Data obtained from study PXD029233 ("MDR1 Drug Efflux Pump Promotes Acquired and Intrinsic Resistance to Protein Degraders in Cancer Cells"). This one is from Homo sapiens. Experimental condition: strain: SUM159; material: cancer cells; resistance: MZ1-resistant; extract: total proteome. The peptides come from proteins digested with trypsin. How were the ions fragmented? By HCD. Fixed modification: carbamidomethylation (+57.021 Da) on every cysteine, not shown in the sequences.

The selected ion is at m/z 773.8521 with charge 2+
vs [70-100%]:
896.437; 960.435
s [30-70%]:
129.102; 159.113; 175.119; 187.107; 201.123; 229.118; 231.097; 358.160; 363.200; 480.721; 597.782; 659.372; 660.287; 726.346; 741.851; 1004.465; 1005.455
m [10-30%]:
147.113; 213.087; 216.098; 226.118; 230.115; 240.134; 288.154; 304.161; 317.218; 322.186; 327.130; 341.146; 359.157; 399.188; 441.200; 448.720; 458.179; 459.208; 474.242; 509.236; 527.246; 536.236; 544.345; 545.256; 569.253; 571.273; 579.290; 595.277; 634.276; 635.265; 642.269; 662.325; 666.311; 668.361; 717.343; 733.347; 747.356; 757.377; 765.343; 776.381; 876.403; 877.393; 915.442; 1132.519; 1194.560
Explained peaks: 175.12 y1+, 201.12 a2+, 229.12 b2+, 322.19 y2+, 341.15 int. ETQ-H2O, 358.16 b3+, 359.16 int. ETQ, 441.20 b4-H2O+, 448.72 y7-CH4SO++, 459.21 b4+, 480.72 y7++, 536.24 y8-NH3++, 569.25 b5-H2O+, 579.29 y4+, 595.28 y9++, 662.33 y5-CH4SO+, 666.31 b6-H2O+, 741.85 parent-CH4SO++, 765.34 parent-NH3++, 896.44 y7-CH4SO+, 960.44 y7+
Leading candidate: DLETQPHM[+15.9949]QEFR, probability 99%
Monoisotopic mass: 1545.6882 Da
Precursor error: +0.9 ppm
Share of listed intensity explained: 41%
Bond coverage: 7 of 11
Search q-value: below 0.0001
Taxon: Homo sapiens
Precursor neutral mass: 1545.690 Da